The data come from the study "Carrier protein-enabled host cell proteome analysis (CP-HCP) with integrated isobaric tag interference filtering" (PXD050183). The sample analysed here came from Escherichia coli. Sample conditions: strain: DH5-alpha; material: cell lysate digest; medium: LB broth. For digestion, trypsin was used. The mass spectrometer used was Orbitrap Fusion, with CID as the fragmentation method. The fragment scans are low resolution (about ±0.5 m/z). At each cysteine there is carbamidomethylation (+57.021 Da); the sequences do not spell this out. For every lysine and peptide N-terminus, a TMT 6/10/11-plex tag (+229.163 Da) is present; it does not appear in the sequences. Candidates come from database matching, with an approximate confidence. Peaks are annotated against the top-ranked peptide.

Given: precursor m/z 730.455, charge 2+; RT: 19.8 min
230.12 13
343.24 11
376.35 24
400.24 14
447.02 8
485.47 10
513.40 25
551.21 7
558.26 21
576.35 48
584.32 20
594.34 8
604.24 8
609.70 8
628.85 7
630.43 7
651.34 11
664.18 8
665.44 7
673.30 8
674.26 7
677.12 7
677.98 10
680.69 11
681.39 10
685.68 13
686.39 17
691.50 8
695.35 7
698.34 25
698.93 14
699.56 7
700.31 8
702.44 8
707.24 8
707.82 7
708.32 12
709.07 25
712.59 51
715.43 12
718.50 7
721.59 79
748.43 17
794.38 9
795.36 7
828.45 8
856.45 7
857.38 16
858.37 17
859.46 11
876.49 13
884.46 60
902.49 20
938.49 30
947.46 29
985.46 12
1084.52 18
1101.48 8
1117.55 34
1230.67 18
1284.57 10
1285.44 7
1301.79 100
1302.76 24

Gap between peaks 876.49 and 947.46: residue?
The observed gap, 70.97, agrees with the residue mass of alanine (A), 71.04.

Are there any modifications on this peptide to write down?
No modifications to list.

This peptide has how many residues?
Its length is 10 residues.

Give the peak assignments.
343.24,b1
376.35,y1
400.24,b2
485.47,a3
513.40,b3
558.26,y3-H2O
576.35,y3
584.32,b4
673.30,y4-H2O
691.50,y4
695.35,b5-NH3
712.59,b5
721.59,p-H2O^2
748.43,y5
856.45,a7
876.49,y6
884.46,b7
947.46,y7
985.46,b8
1084.52,b9
1117.55,y9

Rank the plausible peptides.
{"LGIAQGDTVK": "confident"}

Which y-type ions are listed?
y1, y3, y4, y5, y6, y7 and y9.